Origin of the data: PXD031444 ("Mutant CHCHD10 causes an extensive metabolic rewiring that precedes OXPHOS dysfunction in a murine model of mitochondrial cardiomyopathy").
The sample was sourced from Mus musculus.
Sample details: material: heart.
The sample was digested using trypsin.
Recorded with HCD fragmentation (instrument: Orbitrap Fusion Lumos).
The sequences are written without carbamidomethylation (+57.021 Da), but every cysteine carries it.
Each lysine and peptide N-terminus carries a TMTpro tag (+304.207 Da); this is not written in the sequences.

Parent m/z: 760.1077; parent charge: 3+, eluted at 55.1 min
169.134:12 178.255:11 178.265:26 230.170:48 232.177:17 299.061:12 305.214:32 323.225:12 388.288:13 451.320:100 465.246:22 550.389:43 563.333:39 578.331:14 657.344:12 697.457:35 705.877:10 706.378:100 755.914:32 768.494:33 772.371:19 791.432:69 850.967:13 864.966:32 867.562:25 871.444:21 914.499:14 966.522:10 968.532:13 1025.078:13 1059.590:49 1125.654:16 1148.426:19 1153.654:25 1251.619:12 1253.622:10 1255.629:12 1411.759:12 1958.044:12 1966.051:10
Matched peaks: 451.320 is y1+, 550.389 is y2+, 697.457 is y3+, 768.494 is y4+, 867.562 is y5+, 1153.654 is y9+, 465.246 is b1+, 578.331 is b2+, 1125.654 is b4+, 563.333 is b4++, 1411.759 is b8+, 706.378 is b8++, 755.914 is b9++, 791.432 is b10++, 864.966 is b11++, 914.499 is b12++, 305.214 is tag ion
Peptide: CLKDGGGDVAFVK
Reliability: 99%
Mods: only the fixed ones | Molecular formula: C83[13C]21H171N19[15N]6O28S | Mass error: +1.8 ppm | Share of listed intensity explained: 63% | Cleavages seen: 8 of 12 | Precursor neutral mass: 2277.301 Da